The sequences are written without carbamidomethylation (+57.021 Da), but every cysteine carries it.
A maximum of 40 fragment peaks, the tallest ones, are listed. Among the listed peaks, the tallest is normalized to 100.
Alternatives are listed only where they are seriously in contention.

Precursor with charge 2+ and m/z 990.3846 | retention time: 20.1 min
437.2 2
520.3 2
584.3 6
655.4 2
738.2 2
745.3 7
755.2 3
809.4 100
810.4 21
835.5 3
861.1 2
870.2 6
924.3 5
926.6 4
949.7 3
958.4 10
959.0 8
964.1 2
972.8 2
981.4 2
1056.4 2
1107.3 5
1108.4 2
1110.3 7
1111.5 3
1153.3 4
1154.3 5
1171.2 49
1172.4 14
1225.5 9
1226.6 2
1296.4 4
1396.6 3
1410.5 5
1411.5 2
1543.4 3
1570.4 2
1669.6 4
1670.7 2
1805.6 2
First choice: YM(+15.99)VCNADEGDPGAFM(+15.99)DR (confident, 99%)
Mods: oxidation on M2 and oxidation on M15; Molecular formula: C80H118N22O31S3; Precursor error: +2.6 ppm; Explained intensity: 84%; Backbone bonds with an ion: 11 of 16; Stretches of unproven order: Y1-M2, E8-G9, P11-A13, M15-D16
Assignments: 437.2: y3; 584.3: y4; 738.2: b6-NH3; 755.2: b6; 809.4: y7; 810.4: y7 iso1; 835.5: y15++; 870.2: b7; 924.3: y8; 1056.4: b9; 1110.3: y10; 1111.5: y10 iso1; 1153.3: b10-H2O; 1154.3: b10-NH3; 1171.2: b10; 1172.4: b10 iso1; 1225.5: y11; 1226.6: y11 iso1; 1296.4: y12; 1396.6: b13; 1410.5: y13; 1411.5: y13 iso1; 1543.4: b14; 1570.4: y14; 1669.6: y15; 1670.7: y15 iso1; 1805.6: b16

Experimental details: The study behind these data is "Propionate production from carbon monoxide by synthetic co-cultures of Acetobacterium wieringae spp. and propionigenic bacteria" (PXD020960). Species in the dataset: Acetobacterium wieringae and Anaerotignum neopropionicum DSM 3847. Sample details: strain: Acetobacterium wieringae strain JM + Anaerotignum neopropionicum DSM 3847; material: cell pellet; treatment: carbon monoxide with 20 mM acetate; medium: basal medium with 1 mM formate, 0.1 g/L yeast extract, 20 mM acetate, CO/N2/CO2 (50:30:20) headspace; time: day 4; extract: SDS lysate, in-gel trypsin digest; fraction: gel slice 2. The peptides come from proteins digested with trypsin. The measurements used LTQ Orbitrap as the mass spectrometer and CID for fragmentation. Expect fragment mass errors of up to 0.5 m/z.